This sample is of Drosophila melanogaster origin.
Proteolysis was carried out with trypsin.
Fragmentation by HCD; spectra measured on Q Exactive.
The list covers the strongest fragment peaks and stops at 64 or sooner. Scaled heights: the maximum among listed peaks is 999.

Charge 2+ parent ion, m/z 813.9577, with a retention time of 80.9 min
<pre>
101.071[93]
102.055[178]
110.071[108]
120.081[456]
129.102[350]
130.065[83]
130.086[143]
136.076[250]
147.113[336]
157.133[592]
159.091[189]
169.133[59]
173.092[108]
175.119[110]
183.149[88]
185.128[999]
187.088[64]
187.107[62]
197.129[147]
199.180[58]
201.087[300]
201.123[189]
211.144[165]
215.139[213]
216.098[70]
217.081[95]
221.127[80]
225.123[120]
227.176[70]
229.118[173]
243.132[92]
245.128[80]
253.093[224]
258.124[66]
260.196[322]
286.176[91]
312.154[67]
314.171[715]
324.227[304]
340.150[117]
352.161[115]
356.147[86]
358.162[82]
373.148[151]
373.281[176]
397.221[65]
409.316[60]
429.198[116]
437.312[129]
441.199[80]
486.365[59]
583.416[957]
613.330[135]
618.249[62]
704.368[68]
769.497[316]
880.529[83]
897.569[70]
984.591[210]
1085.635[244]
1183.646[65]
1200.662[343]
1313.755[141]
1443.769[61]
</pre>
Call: IAELDTSQWPLLLK
Assignment confidence: confident
Also possible: n/a
Error: -1.2 ppm
Share of listed intensity explained: 77%
Bonds covered: 11 of 13
Precursor neutral mass: 1625.901 Da
What each peak is:
147.113 → y1 +K
260.196 → y2 +L
373.281 → y3 +L
486.365 → y4 +L
583.416 → y5 +P
769.497 → y6 +W
984.591 → y8 +SQ
1085.635 → y9 +T
1200.662 → y10 +D
1313.755 → y11 +L
185.128 → b2 +IA
314.171 → b3 +E
129.102 → y1-H2O
130.086 → y1-NH3
880.529 → y7-NH3
1183.646 → y10-NH3
157.133 → a2
286.176 → a3
173.092 → internal AE-CO
183.149 → internal PL-CO
199.180 → internal LL-CO
201.087 → internal AE
201.123 → internal LD-CO
211.144 → internal PL
215.139 → internal EL-CO
216.098 → internal SQ
217.081 → internal DT
225.123 → internal EL-H2O
227.176 → internal LL
229.118 → internal LD
243.132 → internal EL
324.227 → internal PLL
340.150 → internal ELD-H2O
358.162 → internal ELD
397.221 → internal WPL
429.198 → internal AELD
437.312 → internal PLLL
101.071 → immonium Q
102.055 → immonium E
159.091 → immonium W